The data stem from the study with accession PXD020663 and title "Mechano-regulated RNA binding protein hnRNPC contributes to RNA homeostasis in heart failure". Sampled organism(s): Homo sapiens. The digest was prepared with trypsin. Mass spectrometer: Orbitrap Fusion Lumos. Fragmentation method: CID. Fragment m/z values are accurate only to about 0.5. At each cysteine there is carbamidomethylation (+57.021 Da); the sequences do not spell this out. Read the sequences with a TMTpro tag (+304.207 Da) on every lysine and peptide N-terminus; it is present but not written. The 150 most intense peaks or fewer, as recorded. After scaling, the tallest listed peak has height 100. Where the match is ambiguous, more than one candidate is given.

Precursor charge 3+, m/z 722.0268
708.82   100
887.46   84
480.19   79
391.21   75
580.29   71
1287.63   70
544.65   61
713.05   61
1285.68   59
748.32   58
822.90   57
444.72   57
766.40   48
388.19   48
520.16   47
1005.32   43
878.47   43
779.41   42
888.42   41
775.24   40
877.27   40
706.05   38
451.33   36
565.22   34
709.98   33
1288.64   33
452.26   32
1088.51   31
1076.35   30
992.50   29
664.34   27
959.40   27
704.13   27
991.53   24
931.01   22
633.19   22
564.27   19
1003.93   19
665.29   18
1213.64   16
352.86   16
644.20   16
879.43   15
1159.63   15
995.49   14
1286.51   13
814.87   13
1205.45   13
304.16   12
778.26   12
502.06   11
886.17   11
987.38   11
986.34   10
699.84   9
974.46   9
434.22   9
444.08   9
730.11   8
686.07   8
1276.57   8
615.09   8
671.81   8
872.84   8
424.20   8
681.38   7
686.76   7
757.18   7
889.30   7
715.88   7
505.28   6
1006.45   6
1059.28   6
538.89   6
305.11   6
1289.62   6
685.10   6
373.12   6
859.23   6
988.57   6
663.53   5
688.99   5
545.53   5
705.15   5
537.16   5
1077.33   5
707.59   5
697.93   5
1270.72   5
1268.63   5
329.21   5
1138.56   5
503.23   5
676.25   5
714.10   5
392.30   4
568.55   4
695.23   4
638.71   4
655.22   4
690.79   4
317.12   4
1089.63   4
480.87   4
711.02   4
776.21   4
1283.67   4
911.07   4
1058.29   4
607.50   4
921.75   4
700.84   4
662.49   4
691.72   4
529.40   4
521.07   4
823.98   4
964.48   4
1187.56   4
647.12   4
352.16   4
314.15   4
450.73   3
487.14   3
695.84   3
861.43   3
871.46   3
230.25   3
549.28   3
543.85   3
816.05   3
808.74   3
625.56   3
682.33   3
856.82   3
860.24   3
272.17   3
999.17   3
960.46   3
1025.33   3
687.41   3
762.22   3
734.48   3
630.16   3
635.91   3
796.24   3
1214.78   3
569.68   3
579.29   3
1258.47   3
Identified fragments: 304.16 y2, 391.21 y3, 520.16 y4, 748.32 y6, 877.27 y7, 1005.32 y8, 1076.35 y9, 1205.45 y10, 1276.57 y11, 638.71 y11++, 695.23 y12++, 434.22 b1, 505.28 b2, 352.86 b4++, 775.24 b5, 959.40 b7, 1088.51 b8, 544.65 b8++, 1159.63 b9, 580.29 b9++, 1287.63 b10, 644.20 b10++, 708.82 b11++, 822.90 b13++, 887.46 b14++, 931.01 b15++, 995.49 b16++, 373.12 y3-H2O, 502.06 y4-H2O, 987.38 y8-H2O, 699.84 b11-H2O++, 878.47 b14-H2O++, 986.34 b16-H2O++, 633.19 y5 or b3, 766.40 y14++ or b12++, 392.30 y3 isotope, 521.07 y4 isotope, 776.21 b5 isotope, 960.46 b7 isotope, 988.57 y8-H2O isotope, 1006.45 y8 isotope, 1077.33 y9 isotope, 1089.63 b8 isotope, 1288.64 b10 isotope
Candidates, best first:
- EAQAALAEAQEDLESER, 99%
Mods: only the fixed ones
Bond coverage: 14 of 16
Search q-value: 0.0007
Taxon: Homo sapiens
Measured neutral mass: 2163.059 Da